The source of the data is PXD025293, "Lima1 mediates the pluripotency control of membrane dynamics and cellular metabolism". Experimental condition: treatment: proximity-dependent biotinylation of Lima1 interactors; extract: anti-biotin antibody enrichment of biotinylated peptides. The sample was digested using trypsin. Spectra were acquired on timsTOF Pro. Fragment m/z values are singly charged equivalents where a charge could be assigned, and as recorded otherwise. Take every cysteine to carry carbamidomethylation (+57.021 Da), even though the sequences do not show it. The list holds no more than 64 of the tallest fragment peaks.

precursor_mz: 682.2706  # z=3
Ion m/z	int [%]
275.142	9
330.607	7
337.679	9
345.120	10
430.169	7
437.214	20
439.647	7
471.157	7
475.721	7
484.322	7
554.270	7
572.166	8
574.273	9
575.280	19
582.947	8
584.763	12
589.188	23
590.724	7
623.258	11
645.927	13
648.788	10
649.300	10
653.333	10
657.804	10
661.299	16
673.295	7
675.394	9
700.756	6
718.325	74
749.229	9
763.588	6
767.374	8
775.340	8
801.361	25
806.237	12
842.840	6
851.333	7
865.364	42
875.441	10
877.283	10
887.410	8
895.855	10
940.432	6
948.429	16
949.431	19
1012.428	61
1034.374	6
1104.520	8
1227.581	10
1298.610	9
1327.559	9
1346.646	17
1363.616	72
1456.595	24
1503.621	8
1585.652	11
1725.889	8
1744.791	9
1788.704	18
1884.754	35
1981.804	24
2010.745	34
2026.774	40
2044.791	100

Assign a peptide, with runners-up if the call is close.
- CPSDECGAGVFM[Oxidation]GSHFDR: firm

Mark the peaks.
  2044.791 p
  718.325 y6
  1012.428 y8
  865.364 y7
  1884.754 y17
  801.361 y7-CH4SO
  1456.595 y13
  589.188 b5
  437.214 y3
  949.431 y8-CH4SO iso1
  948.429 y8-CH4SO
  661.299 y5
  806.237 b7
  584.763 y10^2+
  1585.652 y14
  877.283 b8
  345.120 b3
  648.788 y12^2+
  749.229 b6
  574.273 y4
  1104.520 y10-CH4SO

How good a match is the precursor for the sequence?
A theoretical m/z of 682.2697 puts the error at +1.3 ppm.